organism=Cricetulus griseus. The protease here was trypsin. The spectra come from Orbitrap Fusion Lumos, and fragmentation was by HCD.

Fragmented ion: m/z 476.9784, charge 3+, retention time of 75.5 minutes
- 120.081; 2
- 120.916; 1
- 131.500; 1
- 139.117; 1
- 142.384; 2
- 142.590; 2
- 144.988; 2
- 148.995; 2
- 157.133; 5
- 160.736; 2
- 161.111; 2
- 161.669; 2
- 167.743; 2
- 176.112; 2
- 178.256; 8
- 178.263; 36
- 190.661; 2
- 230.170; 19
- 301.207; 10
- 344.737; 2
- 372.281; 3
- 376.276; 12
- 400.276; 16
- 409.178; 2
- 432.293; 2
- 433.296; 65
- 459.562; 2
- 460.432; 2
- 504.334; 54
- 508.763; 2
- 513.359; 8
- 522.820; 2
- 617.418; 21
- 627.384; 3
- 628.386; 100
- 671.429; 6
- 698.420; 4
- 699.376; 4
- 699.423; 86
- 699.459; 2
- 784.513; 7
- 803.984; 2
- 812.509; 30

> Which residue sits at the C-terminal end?
Residue: lysine (K).

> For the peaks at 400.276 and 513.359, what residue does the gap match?
The gap equals 113.083 and corresponds to leucine or isoleucine (L/I), which has a residue mass of 113.084.

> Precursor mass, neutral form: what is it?
By the relation M = (m/z − 1.00728) × 3, M is 1427.913 Da.

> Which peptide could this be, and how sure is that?
(+229.16)-AVLDALLAGK(+229.16)
Confidence: high, 99%

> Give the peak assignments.
230.170 whole tag; 301.207 b1; 372.281 a2; 376.276 y1; 400.276 b2; 433.296 y2; 504.334 y3; 513.359 b3; 617.418 y4; 628.386 b4; 671.429 a5; 699.423 b5; 784.513 y6-NH3; 812.509 b6

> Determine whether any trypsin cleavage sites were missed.
No, none.

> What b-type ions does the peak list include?
b1, b2, b3, b4, b5 and b6.